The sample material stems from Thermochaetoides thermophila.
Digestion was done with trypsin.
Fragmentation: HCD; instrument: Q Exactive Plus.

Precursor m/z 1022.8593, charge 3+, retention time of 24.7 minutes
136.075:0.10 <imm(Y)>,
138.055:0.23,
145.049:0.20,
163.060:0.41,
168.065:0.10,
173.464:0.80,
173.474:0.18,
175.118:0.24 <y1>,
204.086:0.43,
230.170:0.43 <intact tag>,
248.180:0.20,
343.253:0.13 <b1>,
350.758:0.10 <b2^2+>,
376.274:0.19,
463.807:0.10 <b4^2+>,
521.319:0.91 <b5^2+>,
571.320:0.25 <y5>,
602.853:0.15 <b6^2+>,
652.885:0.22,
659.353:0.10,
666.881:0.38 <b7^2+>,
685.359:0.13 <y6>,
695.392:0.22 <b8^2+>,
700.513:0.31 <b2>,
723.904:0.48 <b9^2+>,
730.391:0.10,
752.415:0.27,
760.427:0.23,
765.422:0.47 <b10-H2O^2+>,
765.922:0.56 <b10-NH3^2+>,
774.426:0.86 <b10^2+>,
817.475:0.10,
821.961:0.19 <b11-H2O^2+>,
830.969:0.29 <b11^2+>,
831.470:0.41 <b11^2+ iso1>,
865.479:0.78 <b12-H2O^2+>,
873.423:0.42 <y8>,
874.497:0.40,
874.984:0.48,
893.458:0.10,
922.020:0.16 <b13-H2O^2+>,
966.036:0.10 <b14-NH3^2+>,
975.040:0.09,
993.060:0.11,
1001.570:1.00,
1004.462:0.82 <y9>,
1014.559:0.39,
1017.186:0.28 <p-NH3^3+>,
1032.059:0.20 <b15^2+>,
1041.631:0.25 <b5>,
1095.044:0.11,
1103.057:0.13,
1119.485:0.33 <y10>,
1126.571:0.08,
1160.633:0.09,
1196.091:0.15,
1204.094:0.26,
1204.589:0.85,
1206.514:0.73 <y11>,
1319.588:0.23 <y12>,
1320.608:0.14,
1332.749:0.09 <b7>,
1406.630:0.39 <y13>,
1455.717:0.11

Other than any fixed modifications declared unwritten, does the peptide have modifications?
Modified: yes (a TMT 6/10/11-plex tag on the N-terminus, a TMT 6/10/11-plex tag on K2 and deamidation on N15).

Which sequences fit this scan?
(tmt)-LK(tmt)PEDYQGGTISISN(deam)MGMNPAVER
Probability correct: 0.99
Not ruled out: none found

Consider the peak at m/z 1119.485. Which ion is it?
m/z 1119.485 is assigned as y10, that is, the last 10 residues (NMGMNPAVER), charge 1+.

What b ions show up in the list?
b1, b2, b4, b5, b6, b7, b8, b9, b10, b11 and b15.

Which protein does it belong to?
Dihydrolipoyllysine-residue acetyltransferase component of pyruvate dehydrogenase complex, mitochondrial (CTHT_0032020, G0S4X6, Chaetomium thermophilum), residues 361 to 384.

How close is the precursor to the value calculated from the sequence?
m/z (calc) = 1022.8595; error = -0.2 ppm.